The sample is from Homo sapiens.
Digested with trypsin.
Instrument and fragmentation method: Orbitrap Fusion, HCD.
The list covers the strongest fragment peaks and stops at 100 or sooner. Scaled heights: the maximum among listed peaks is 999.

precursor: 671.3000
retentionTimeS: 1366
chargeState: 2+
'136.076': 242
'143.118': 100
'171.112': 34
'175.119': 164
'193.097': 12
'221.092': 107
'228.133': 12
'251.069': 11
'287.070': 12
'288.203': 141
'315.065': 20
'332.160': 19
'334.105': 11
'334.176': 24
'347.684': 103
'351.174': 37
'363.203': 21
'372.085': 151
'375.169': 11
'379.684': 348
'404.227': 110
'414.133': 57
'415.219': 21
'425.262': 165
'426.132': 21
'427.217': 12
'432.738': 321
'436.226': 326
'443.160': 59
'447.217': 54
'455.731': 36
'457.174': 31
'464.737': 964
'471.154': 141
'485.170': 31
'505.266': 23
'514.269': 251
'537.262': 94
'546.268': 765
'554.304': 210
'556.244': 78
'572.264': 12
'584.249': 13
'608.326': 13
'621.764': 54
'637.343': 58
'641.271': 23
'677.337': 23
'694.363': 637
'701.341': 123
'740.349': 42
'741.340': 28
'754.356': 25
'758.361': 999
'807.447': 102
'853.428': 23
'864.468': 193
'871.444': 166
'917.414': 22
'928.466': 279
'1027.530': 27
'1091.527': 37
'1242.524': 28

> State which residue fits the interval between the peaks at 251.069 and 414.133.
Measured gap 163.064 versus residue mass 163.063: a match to tyrosine (Y).

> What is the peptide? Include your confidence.
#1 VC[+47.9847]YGLGM[+15.9949]EHLR	fairly confident, 90%

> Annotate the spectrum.
175.119 (y1) | 288.203 (y2) | 425.262 (y3) | 554.304 (y4) | 701.341 (y5) | 351.174 (y5²⁺) | 758.361 (y6) | 379.684 (y6²⁺) | 871.444 (y7) | 436.226 (y7²⁺) | 928.466 (y8) | 464.737 (y8²⁺) | 1091.527 (y9) | 546.268 (y9²⁺) | 1242.524 (y10) | 621.764 (y10²⁺) | 251.069 (b2) | 414.133 (b3) | 471.154 (b4) | 637.343 (y5-CH4SO) | 694.363 (y6-CH4SO) | 740.349 (y6-H2O) | 741.340 (y6-NH3) | 347.684 (y6-CH4SO²⁺) | 807.447 (y7-CH4SO) | 853.428 (y7-H2O) | 404.227 (y7-CH4SO²⁺) | 427.217 (y7-H2O²⁺) | 864.468 (y8-CH4SO) | 432.738 (y8-CH4SO²⁺) | 455.731 (y8-H2O²⁺) | 1027.530 (y9-CH4SO) | 514.269 (y9-CH4SO²⁺) | 537.262 (y9-H2O²⁺) | 443.160 (a4) | 143.118 (int(GL-CO)) | 171.112 (int(GL)) | 193.097 (int(YG-CO)) | 221.092 (int(YG)) | 228.133 (int(GLG)) | 287.070 (int(C[+47.9847]Y-CO)) | 315.065 (int(C[+47.9847]Y)) | 334.105 (int(GM[+15.9949]E)) | 334.176 (int(YGL)) | 372.085 (int(C[+47.9847]YG)) | 375.169 (int(GLGM[+15.9949])) | 485.170 (int(C[+47.9847]YGL)) | 136.076 (immonium Y)

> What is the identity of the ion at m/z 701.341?
Peak m/z 701.341 -> y5: the last 5 residues (MEHLR), charge 1+.